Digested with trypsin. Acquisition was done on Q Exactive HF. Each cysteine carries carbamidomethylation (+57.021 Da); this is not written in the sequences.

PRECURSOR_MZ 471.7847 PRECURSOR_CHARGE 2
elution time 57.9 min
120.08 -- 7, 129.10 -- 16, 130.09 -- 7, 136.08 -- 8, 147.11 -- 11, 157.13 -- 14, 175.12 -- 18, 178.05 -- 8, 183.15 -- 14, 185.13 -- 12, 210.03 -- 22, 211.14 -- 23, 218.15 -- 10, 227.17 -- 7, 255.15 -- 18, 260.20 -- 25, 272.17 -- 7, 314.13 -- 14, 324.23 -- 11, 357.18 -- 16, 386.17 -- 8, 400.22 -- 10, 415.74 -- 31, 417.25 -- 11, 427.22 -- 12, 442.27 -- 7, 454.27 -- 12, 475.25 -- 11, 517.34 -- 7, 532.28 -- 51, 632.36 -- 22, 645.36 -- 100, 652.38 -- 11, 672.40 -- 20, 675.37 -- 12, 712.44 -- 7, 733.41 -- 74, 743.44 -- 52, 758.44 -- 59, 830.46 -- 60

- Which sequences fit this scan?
  LAILDQAAK
Estimated confidence: high

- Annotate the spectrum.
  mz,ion
129.10,y1-H2O
130.09,y1-NH3
147.11,y1
157.13,a2
185.13,b2
218.15,y2
386.17,internal DQAA
400.22,y4-NH3
417.25,y4
532.28,y5
645.36,y6
758.44,y7